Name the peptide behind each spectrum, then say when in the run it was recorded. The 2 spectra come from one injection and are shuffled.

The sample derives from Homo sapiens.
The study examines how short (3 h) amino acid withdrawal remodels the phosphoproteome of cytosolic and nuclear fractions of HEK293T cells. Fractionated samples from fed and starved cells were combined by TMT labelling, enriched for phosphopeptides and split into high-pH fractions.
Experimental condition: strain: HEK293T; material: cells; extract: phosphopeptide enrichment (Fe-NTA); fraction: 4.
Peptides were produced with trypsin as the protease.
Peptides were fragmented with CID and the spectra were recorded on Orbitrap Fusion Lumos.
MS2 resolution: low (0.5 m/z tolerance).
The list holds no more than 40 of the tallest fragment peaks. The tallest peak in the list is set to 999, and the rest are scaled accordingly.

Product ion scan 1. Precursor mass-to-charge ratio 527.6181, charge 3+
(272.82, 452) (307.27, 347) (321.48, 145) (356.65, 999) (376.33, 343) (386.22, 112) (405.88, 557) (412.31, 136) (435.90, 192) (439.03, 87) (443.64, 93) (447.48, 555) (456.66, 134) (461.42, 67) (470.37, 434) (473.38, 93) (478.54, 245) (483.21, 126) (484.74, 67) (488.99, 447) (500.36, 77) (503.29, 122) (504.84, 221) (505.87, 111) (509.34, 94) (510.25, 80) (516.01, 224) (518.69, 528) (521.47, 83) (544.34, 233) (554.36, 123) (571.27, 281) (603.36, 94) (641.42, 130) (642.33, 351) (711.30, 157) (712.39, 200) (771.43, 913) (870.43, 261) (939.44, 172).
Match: [TMT6plex]-NGVAAEVS[Phospho]PAK[TMT6plex]
Conf.: confident, 99%
Alternatives: none found
Assignments: 376.33 y(1) +K[TMT6plex], 447.48 y(2) +A, 544.34 y(3) +P, 272.82 y(3)(2+), 711.30 y(4) +S[Phospho], 405.88 y(5)(2+) +V, 939.44 y(6) +E, 500.36 b(3) +[TMT6plex]-NGV, 571.27 b(4) +A, 642.33 b(5) +A, 771.43 b(6) +E, 386.22 b(6)(2+), 870.43 b(7) +V, 435.90 b(7)(2+), 603.36 b(10)(2+) +S[Phospho]PA, 307.27 y(4)-98(2+), 712.39 y(5)-98, 461.42 y(6)-18(2+), 483.21 b(3)-17, 356.65 y(5)-98(2+) or y(4)(2+), 470.37 y(6)(2+) or b(8)-98(2+), 554.36 b(10)-98(2+) or b(4)-17
Recorded at 23.8 min

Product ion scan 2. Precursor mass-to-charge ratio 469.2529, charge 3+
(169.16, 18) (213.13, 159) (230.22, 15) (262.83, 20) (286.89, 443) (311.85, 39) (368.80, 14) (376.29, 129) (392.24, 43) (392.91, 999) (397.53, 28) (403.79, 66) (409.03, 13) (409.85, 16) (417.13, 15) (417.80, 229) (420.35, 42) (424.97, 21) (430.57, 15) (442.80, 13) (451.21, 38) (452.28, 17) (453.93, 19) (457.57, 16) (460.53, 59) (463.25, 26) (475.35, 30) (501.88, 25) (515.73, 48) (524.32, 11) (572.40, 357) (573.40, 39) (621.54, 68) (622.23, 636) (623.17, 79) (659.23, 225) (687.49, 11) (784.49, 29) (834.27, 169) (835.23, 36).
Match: [TMT6plex]-S[Phospho]PQPDPVK[TMT6plex]
Conf.: confident, 99%
Alternatives: none found
Assignments: 376.29 y(1) +K[TMT6plex], 475.35 y(2) +V, 572.40 y(3) +P, 286.89 y(3)(2+), 784.49 y(5) +PD, 392.91 y(5)(2+), 622.23 b(3) +[TMT6plex]-S[Phospho]PQ, 834.27 b(5) +PD, 417.80 b(5)(2+), 515.73 b(7)(2+) +PV, 524.32 b(3)-98, 463.25 p-18(3+), 573.40 y(3)+i, 623.17 b(3)+i, 835.23 b(5)+i
Recorded at 17.3 min